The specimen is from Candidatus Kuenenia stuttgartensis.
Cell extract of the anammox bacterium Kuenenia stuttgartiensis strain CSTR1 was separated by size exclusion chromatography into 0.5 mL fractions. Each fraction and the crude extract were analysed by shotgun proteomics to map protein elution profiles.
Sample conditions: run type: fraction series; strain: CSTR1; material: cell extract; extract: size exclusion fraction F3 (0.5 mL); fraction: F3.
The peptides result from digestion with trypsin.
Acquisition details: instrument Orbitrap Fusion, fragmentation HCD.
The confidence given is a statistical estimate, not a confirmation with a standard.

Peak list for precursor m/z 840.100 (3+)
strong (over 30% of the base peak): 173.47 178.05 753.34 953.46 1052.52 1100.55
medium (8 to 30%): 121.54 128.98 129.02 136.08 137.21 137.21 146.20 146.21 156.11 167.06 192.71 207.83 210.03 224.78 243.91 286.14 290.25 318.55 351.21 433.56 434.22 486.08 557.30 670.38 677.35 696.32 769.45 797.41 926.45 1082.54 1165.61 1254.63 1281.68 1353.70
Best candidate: ATGIDVIVDDTPGVIVLSGFDC[Carbamidomethyl]VR, probable
Chemical formula: C110H180N28O37S
Theoretical neutral mass: 2517.2785 Da
Share of listed intensity explained: 52%
Bonds covered: 11 of 23
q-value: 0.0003
Taxon: Kuenenia stuttgartiensis
Labelled peaks:
ion	m/z
int. GID	286.14
y3	434.22
b6	557.30
b7	670.38
y5	696.32
y6	753.34
b8	769.45
y8	953.46
y9	1052.52
b11-H2O	1082.54
b11	1100.55
y10	1165.61
b13	1254.63
b14	1353.70